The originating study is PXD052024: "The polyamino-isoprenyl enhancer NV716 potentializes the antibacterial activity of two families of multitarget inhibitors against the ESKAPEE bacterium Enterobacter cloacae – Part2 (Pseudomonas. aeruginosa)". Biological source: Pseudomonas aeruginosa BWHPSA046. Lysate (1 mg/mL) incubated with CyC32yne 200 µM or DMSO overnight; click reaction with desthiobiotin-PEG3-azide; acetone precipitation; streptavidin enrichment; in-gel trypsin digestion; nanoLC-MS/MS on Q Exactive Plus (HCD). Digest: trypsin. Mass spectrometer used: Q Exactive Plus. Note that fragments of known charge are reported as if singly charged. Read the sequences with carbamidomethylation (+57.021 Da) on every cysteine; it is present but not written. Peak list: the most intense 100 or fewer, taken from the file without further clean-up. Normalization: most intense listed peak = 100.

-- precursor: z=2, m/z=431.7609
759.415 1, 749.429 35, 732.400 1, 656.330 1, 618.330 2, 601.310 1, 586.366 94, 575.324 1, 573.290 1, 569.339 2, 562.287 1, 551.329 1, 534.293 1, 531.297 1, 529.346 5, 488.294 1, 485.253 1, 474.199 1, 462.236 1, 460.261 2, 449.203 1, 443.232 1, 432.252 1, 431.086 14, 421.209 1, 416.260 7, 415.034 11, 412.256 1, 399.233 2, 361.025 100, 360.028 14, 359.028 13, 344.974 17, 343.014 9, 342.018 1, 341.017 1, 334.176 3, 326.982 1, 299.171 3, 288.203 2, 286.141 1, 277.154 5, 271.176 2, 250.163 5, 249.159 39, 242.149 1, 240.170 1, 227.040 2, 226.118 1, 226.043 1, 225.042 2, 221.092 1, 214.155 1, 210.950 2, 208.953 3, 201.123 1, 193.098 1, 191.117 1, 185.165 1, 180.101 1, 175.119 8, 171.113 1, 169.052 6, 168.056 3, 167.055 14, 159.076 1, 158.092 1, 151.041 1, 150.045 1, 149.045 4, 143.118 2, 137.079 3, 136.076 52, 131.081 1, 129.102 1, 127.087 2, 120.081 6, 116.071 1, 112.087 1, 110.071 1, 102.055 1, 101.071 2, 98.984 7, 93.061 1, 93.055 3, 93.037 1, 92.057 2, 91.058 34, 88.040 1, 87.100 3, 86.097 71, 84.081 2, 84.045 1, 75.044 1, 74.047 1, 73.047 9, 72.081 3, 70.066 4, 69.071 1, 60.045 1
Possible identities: {"LYGIQIR": "99%"}
Mods: none
Molecular formula: C40H67N11O10
Error: +0.0 ppm
Explained intensity: 53%
Precursor neutral mass: 861.507 Da
Order not shown by the fragments: none
Fragment assignments: y1 175.119, y2 288.203, y3 416.260, y4 529.346, y5 586.366, y6 749.429, b2 277.154, b3 334.176, b5 575.324, y1-NH3 158.092, y2-NH3 271.176, y3-NH3 399.233, y5-NH3 569.339, y6-NH3 732.400, a2 249.159, GI-CO internal 143.118, GI internal 171.113, YG-CO internal 193.098, IQ-CO internal 214.155, YG internal 221.092, IQ internal 242.149, GIQ internal 299.171, GIQI internal 412.256, YGIQ internal 462.236, Q-NH3 immonium 84.045, L/I immonium 86.097, Q immonium 101.071, R-NH3 immonium 112.087, Y immonium 136.076, L/I immonium isotope 87.100, Y immonium isotope 137.079, a2 isotope 250.163